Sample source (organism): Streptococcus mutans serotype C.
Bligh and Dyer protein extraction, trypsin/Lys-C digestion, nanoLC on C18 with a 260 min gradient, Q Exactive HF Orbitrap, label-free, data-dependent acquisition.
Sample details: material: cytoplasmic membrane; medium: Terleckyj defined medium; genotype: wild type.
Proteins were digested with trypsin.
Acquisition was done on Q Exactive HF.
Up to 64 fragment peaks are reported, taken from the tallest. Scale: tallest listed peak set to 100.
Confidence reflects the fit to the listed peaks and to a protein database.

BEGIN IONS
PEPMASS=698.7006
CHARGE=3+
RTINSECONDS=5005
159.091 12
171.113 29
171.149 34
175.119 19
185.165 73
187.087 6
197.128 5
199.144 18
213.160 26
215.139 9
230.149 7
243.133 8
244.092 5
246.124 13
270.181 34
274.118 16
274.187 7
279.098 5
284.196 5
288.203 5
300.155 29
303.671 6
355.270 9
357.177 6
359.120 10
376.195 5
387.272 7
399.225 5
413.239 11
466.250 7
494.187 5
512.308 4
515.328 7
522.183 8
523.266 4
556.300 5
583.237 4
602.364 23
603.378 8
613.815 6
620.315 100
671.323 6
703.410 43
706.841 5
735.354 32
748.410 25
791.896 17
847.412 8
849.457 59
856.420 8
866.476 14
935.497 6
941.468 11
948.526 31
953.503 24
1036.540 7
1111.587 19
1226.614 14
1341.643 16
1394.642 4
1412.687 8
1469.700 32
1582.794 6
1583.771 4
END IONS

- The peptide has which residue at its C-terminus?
  R = arginine.

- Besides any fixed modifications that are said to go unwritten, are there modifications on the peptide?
  No.

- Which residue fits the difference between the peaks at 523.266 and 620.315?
  The gap is 97.049, which matches proline (P), residue mass 97.053.

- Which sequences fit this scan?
  VIGLEIGADDYVTKPFSNR, probability 99%

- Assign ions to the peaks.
  620.315 [y5], 185.165 [a2], 849.457 [y7], 270.181 [b3], 1469.700 [y13], 735.354 [y13++], 948.526 [y8], 171.113 [int IG], 300.155 [int GLE], 213.160 [b2], 748.410 [y6], 1111.587 [y9], 175.119 [y1], 791.896 [y14++], 1341.643 [y11], 1226.614 [y10], 941.468 [y17++], 413.239 [int IGLE], 359.120 [int GADD], 215.139 [int LE-CO], 243.133 [int LE], 1412.687 [y12], 856.420 [y15++], 847.412 [y15-H2O++], 466.250 [y8-NH3++], 230.149 [int TK], 357.177 [int IGAD], 613.815 [y10++], 1582.794 [y14], 671.323 [y11++], 244.092 [int GAD], 284.196 [int IGL], 279.098 [int DY], 706.841 [y12++], 556.300 [y9++], 376.195 [y3], 512.308 [b5], 523.266 [y4]
Probably mixed in: VVSWYDNEM(+15.99)SYTSQLVR/3 at m/z 698.32, with 199.144 [b2], 274.187 [y2], 387.272 [y3], 515.328 [y4], 602.364 [y5], 703.410 [y6], 866.476 [y7], 953.503 [y8]